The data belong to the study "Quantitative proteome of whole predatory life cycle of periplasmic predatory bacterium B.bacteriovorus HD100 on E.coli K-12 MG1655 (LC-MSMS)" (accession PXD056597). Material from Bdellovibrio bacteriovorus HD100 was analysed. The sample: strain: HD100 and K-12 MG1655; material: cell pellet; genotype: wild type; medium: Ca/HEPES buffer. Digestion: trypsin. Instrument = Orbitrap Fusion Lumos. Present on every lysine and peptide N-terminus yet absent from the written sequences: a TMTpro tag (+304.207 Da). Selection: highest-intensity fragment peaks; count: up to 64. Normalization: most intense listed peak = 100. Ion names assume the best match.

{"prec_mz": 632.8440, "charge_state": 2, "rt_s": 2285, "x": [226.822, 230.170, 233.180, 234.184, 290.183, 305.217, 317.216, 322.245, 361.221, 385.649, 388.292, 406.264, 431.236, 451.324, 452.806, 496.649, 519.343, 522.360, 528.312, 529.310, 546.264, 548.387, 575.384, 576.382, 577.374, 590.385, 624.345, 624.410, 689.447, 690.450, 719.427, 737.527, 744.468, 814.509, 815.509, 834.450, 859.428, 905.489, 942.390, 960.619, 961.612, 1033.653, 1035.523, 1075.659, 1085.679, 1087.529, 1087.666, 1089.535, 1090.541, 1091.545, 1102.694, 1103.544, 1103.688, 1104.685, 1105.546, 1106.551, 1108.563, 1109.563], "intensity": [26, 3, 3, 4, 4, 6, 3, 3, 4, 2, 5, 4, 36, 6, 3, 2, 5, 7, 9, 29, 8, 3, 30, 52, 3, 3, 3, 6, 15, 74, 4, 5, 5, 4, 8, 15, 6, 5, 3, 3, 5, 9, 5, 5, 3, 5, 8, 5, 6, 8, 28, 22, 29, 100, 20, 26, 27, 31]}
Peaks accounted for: 305.22 is whole tag, 406.26 is b1, 431.24 is y4, 519.34 is b2, 546.26 is y5, 590.39 is b3, 719.43 is b4, 834.45 is b5, 859.43 is y8, 905.49 is b6
Interpretation: TLAEDANAR
Confidence: 90%
Also possible: -
Modifications: only the fixed ones; Formula: C46[13C]7H90N14[15N]2O19; Calculated monoisotopic mass: 1263.6744 Da; Explained intensity: 12%; Bond coverage: 6 of 8; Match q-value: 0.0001; Protein match: Uncharacterized protein (Bd0810, Q6MPN8); Location: 71-79; Taxon: Bdellovibrio bacteriovorus